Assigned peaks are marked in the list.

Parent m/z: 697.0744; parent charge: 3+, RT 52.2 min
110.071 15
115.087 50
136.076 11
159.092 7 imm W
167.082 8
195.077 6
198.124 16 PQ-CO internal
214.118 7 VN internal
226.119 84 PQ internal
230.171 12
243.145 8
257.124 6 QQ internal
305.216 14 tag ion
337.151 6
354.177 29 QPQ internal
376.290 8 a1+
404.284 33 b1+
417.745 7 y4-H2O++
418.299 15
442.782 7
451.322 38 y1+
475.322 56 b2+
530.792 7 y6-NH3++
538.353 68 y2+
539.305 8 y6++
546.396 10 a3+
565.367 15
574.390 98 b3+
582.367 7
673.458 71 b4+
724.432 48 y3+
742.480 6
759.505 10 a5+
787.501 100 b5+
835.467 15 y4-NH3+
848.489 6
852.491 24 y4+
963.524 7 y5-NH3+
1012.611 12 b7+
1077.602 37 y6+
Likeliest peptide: [TMTpro]-VAVVNPQPQQWSK[TMTpro] 0.99
Mods: a TMTpro tag on the N-terminus and a TMTpro tag on K13
Explained intensity: 83%
Bonds covered: 10 of 12
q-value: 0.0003
Protein: Ras-associated and pleckstrin homology domains-containing protein 1 (RAPH1, Q70E73)
Protein positions: 1101-1113
Precursor neutral mass: 2088.201 Da
Residues the ladder does not order: P6-Q7, P8-Q9

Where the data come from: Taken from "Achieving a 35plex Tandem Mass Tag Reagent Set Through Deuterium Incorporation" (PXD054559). The sample is from Homo sapiens. Enzymatic digestion was performed using trypsin. Frag. method: HCD.